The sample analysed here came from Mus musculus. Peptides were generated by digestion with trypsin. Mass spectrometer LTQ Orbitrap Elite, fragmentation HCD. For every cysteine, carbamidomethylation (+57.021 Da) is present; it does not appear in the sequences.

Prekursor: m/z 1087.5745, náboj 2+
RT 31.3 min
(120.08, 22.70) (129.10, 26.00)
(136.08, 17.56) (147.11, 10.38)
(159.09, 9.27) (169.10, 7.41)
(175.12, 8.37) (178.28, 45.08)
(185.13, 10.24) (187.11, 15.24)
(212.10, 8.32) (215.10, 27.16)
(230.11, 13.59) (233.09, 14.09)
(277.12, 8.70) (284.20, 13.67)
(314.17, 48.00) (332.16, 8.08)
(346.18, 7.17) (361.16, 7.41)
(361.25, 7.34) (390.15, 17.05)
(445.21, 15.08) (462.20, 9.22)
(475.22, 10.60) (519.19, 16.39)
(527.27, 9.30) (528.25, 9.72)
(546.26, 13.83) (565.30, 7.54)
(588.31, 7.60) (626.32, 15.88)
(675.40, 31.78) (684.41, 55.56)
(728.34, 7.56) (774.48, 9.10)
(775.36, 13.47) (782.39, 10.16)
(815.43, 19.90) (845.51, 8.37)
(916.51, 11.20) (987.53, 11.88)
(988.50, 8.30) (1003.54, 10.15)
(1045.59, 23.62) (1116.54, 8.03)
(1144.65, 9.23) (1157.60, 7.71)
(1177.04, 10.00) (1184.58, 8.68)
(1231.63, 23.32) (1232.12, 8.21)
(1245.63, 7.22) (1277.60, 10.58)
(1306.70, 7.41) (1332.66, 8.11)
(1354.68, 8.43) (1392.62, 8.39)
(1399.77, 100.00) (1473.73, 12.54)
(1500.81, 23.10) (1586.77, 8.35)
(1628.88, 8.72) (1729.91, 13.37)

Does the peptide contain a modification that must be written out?
No.

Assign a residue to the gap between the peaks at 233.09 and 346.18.
The interval measures 113.09 and matches leucine or isoleucine (L/I), residue mass 113.08.

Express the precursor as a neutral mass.
First m/z − 1.00728, then × 2: 2173.134 Da.

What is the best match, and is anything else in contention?
TMLELINQLDGFDPRGNIK, 0.90

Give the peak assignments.
120.08: F immonium
129.10: y1-H2O
147.11: y1
233.09: b2
346.18: b3
475.22: b4
588.31: b5
684.41: y6
815.43: b7
1003.54: y9
1231.63: y11
1473.73: y13

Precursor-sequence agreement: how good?
m/z calculated: 1087.5673. Resulting error: +6.6 ppm.

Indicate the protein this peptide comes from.
26S proteasome regulatory subunit 7 (Psmc2, P46471), residues 298 to 316.

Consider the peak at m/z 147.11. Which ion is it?
Ion: y1. m/z: 147.11. Corresponds to the last residue (K), charge 1+.

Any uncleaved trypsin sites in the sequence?
Cleavage was missed after R15, for a total of 1.